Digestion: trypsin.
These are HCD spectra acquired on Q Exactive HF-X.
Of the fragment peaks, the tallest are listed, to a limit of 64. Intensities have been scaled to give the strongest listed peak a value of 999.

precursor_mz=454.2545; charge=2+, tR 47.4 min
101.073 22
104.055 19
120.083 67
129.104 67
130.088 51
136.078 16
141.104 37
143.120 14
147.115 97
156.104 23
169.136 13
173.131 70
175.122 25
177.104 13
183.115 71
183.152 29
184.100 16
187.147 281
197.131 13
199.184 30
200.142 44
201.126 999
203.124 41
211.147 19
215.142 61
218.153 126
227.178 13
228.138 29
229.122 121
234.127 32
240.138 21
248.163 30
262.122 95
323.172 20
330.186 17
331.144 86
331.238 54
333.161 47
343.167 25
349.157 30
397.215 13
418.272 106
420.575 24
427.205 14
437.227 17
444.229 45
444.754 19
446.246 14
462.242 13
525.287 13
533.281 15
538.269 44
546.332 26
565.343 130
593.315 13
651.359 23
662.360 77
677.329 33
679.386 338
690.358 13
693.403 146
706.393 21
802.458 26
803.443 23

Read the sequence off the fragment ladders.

Given a precursor m/z of 454.2545 and a charge of 2+, the neutral mass equals 906.494 Da.

Reading from the C-terminal end, the y series starts at water plus a proton (19.018):
y1 147.115: +128.097 = K
y2 218.153: +71.038 = A
y3 331.238: +113.085 = L/I
y4 418.272: +87.034 = S
y5 565.343: +147.071 = F
y6 679.386: +114.043 = N
Going from the last y ion to the whole peptide (MH+): 228.12 = possibly D + L/I, or E + V (order not shown)

b ions, from the N-terminus, starting at a proton (1.007):
b2 229.122: +228.115 = possibly D + L/I, or E + V (order not shown)
b3 343.167: +114.045 = N
b? 690.358: +347.191 = a gap (residues unknown)
Last b ion to MH+ minus water: 199.13 = possibly A + K (order not shown)

From these steps alone: <228.115>NFSLAK. L stands for leucine or isoleucine, which have the same mass.

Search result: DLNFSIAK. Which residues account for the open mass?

- DL: calculated 228.111, observed 228.115
Peptide mass: 906.481 Da (calculated).

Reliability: 99%
Matched peaks:
  120.083 imm. F
  129.104 y1-H2O
  130.088 y1-NH3
  147.115 y1
  200.142 y2-H2O
  201.126 a2
  218.153 y2
  228.138 LN internal
  229.122 b2
  234.127 NF-CO internal
  262.122 NF internal
  331.144 NFS-H2O internal
  331.238 y3
  343.167 b3
  349.157 NFS internal
  418.272 y4
  462.242 LNFS internal
  565.343 y5
  662.360 y6-NH3
  679.386 y6
  690.358 b6